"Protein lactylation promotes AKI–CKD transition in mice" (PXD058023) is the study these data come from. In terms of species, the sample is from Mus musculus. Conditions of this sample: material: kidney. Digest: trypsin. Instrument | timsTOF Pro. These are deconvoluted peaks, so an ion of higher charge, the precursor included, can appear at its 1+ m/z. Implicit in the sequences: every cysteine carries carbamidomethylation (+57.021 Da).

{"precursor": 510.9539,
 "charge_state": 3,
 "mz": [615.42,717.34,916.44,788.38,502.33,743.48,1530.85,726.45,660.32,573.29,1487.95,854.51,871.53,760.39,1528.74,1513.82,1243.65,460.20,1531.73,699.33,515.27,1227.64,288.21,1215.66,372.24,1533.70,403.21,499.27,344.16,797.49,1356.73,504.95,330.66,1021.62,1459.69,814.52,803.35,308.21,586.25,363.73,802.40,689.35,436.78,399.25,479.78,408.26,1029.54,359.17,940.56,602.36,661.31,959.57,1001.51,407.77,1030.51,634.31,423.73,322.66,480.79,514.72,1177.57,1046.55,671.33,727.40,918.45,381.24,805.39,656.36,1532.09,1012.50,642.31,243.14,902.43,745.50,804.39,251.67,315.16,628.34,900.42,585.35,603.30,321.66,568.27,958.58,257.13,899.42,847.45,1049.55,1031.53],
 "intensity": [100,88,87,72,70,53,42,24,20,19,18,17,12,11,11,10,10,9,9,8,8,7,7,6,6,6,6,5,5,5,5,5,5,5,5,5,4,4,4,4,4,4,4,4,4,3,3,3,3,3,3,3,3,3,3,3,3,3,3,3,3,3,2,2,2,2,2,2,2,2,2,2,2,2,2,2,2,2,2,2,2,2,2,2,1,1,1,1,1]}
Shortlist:
  KESDLSGAQIK[hydroxyisobutyryl]LR [90%]
Modifications: hydroxyisobutyrylation on K11
Error: -0.9 ppm
Share of listed intensity explained: 81%
Bond coverage: 9 of 12
Species: Mus musculus
Observed mass: 1529.840 Da
Fragment annotation:
mz,ion
288.21,y2
502.33,y3
251.67,y3++
615.42,y4
308.21,y4++
743.48,y5
372.24,y5++
814.52,y6
871.53,y7
958.58,y8
479.78,y8++
460.20,b4
573.29,b5
660.32,b6
330.66,b6++
717.34,b7
359.17,b7++
788.38,b8
916.44,b9
1029.54,b10
515.27,b10++
1243.65,b11
1356.73,b12
726.45,y5-NH3
363.73,y5-NH3++
797.49,y6-NH3
399.25,y6-NH3++
854.51,y7-NH3
940.56,y8-H2O
628.34,y11-H2O++
642.31,b6-H2O
321.66,b6-H2O++
699.33,b7-H2O
899.42,b9-NH3
1012.50,b10-NH3
760.39,a8
1215.66,a11
504.95,parent-H2O+++
1530.85,parent
257.13,internal GAQ
344.16,internal SGAQ